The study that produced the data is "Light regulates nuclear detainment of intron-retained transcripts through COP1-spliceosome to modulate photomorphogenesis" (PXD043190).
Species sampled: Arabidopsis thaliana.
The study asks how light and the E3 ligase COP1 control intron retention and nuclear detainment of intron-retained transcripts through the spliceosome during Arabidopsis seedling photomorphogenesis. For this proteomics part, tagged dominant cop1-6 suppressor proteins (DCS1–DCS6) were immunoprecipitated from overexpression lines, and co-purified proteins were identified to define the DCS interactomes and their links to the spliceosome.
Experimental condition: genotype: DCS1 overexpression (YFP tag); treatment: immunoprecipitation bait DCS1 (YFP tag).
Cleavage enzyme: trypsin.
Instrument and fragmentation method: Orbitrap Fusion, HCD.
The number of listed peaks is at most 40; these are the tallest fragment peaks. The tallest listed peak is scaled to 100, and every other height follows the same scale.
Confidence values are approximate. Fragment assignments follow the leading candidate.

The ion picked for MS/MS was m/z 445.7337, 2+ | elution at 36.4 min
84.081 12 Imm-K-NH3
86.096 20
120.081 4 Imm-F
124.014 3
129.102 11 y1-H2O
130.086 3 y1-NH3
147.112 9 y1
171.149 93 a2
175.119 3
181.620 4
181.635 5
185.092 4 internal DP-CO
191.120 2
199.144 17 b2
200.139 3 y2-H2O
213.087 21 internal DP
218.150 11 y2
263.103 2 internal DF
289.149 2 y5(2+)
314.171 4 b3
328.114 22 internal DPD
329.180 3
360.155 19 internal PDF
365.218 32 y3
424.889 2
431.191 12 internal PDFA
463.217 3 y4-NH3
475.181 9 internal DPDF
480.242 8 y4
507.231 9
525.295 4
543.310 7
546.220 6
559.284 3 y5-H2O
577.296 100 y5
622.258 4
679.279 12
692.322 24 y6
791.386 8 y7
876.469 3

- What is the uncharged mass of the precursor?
  With 1.00728 as the proton mass, (m/z − 1.00728) × 2 = 889.453 Da.

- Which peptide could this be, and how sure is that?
  VVDPDFAK
Confidence: 99%